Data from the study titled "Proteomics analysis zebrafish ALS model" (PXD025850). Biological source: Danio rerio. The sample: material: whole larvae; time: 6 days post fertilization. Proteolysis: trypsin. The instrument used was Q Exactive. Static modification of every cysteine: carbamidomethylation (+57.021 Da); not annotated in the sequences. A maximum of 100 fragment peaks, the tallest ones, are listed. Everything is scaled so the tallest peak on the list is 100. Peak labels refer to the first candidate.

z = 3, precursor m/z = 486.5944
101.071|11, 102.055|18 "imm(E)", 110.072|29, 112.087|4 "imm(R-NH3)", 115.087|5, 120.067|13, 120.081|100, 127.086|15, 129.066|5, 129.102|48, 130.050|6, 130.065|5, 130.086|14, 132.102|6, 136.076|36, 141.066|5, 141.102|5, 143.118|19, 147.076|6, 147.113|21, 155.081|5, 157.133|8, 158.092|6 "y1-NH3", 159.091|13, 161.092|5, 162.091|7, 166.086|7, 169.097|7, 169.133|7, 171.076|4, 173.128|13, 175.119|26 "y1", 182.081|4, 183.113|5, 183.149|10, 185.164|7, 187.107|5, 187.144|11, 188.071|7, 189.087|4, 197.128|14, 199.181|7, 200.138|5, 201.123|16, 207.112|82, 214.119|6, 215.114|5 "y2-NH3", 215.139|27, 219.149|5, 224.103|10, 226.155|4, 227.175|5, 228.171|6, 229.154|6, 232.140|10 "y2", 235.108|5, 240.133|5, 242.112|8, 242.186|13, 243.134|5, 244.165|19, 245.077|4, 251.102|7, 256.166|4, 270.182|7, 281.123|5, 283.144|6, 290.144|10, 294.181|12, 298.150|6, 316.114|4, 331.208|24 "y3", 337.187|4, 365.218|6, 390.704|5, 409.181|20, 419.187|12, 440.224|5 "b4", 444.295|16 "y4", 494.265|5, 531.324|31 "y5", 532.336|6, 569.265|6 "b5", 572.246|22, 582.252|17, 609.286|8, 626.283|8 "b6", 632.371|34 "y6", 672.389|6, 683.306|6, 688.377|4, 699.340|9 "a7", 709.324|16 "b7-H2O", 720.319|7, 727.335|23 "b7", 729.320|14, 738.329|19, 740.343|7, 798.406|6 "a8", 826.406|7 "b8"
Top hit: RPGEEGTVTSLVGR
Assignment confidence: 99%
Modifications: none
Theoretical neutral mass: 1456.7634 Da
Precursor mass error: -1.4 ppm
Cleavages seen: 10 of 13
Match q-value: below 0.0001
Protein: Mitochondrial import receptor subunit TOM40 homolog isoform X1 (tomm40, A0A8M6Z1R1)
Residues: 239-252
Order not fixed by the main ion series: R1-E4